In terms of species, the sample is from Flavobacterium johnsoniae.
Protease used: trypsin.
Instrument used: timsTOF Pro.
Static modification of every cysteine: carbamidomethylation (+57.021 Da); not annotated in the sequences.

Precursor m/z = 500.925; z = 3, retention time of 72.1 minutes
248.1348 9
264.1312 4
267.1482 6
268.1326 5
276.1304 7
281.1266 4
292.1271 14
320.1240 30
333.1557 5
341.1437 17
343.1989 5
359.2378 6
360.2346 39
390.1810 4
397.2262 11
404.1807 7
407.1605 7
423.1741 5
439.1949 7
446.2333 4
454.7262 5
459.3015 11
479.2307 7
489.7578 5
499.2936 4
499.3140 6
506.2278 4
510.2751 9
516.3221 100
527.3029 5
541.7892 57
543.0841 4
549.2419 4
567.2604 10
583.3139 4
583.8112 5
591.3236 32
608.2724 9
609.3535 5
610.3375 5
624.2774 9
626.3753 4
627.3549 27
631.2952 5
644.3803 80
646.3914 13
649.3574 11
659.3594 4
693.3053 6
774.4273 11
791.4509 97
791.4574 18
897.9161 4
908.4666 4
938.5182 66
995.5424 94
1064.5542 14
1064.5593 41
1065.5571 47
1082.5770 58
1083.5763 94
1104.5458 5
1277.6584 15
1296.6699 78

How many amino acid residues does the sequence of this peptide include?
A total of 14 residues.

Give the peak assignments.
360.2346,y3
459.3015,y4
516.3221,y5
644.3803,y6
791.4509,y7
938.5182,y8
995.5424,y9
1082.5770,y10
541.7892,y10 2+
591.3236,y11 2+
1296.6699,y12
320.1240,b3
506.2278,b5
499.2936,y5-NH3
627.3549,y6-NH3
774.4273,y7-NH3
489.7578,y9-NH3 2+
1064.5593,y10-H2O
1065.5571,y10-NH3
292.1271,a3
333.1557,internal-FQG
439.1949,internal-SGFF

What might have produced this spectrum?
{"GFDVSGFFQGVGKR": "firm, 99%"}